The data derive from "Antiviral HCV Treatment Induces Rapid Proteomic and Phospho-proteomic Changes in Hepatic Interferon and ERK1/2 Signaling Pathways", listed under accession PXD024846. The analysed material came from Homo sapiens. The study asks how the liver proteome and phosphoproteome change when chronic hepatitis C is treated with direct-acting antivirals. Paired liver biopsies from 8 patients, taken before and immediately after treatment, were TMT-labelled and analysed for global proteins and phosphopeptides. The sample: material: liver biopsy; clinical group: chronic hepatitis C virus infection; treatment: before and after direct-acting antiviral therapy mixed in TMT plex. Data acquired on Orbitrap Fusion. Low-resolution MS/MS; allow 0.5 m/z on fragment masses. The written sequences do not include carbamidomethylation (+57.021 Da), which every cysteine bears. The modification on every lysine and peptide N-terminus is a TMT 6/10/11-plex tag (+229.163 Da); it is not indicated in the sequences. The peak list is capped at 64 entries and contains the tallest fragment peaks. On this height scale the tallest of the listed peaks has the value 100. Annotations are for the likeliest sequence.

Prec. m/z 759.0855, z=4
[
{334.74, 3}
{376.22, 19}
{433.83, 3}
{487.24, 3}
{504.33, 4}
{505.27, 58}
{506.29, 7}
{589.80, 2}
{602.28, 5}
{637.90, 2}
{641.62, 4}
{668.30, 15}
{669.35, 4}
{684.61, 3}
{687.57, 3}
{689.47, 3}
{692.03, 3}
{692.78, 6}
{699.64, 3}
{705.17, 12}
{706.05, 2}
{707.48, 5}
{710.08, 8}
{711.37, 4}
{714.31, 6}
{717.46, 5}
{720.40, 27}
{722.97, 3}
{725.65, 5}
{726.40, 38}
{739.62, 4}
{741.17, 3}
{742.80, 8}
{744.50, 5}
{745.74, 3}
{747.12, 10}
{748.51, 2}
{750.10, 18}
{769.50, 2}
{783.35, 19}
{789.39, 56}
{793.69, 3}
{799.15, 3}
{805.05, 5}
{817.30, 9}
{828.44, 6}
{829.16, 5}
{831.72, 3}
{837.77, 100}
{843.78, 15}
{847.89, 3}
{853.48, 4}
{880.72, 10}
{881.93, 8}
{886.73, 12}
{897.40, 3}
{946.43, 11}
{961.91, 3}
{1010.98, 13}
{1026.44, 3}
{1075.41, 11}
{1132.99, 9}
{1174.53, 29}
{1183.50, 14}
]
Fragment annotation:
376.22,y1
505.27,y2
668.30,y3
769.50,y4
817.30,b9(2+)
946.43,b11(2+)
1010.98,b12(2+)
1075.41,b13(2+)
1132.99,b14(2+)
1183.50,b15(2+)
487.24,y2-H2O
897.40,b11-H3PO4(2+)
961.91,b12-H3PO4(2+)
1026.44,b13-H3PO4(2+)
1174.53,b15-H2O(2+)
669.35,y3 iso1
Best match: EFDEDS(ph)DEKEEEEDTYEK
Estimated probability: 0.99
Chemical formula: C117[13C]12H193N23[15N]3O55P; Error: -0.9 ppm; Bond coverage: 8 of 17; Precursor neutral mass: 3032.313 Da; Order taken from the database: E1-K9